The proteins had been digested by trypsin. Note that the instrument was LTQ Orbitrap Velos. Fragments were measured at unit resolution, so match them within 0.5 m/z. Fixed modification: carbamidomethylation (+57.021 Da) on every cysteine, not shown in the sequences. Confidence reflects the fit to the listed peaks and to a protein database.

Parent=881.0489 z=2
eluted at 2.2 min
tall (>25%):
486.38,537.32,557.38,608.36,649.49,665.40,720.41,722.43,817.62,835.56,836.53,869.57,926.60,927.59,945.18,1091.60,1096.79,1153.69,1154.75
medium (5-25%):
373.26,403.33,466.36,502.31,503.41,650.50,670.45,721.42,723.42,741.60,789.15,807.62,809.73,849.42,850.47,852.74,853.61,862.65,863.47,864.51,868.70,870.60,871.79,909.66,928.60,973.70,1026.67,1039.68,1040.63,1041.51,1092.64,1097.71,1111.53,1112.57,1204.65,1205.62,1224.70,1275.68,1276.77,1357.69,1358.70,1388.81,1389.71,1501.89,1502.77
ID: (+26)-VAVLGAAGGIGQALALLLK - 0.90
Modifications: an acetaldehyde adduct on the N-terminus
Calculated monoisotopic mass: 1760.0924 Da
Mass error: -5.2 ppm
Bonds covered: 13 of 18
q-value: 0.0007
Neutral mass: 1760.083 Da
Peak labels: y9 at 926.60 | b10 at 835.56 | y9 isotope at 927.59 | b9 at 722.43 | y12 at 1153.69 | y8 at 869.57 | b6 at 537.32 | b10 isotope at 836.53 | b13 at 1091.60 | b8 at 665.40 | y12 isotope at 1154.75 | y11 at 1096.79 | b7 at 608.36 | y4 at 486.38 | y5 at 557.38 | b5 at 466.36 | b16 at 1388.81 | b15 at 1275.68 | b14 at 1204.65 | y11 isotope at 1097.71 | y10 at 1039.68 | y8 isotope at 870.60 | b9 isotope at 723.42 | y3 at 373.26 | y6 at 670.45 | b15 isotope at 1276.77 | y7 at 741.60 | y13 at 1224.70 | b14 isotope at 1205.62 | b17 at 1501.89 | b17 isotope at 1502.77 | b13 isotope at 1092.64 | b16 isotope at 1389.71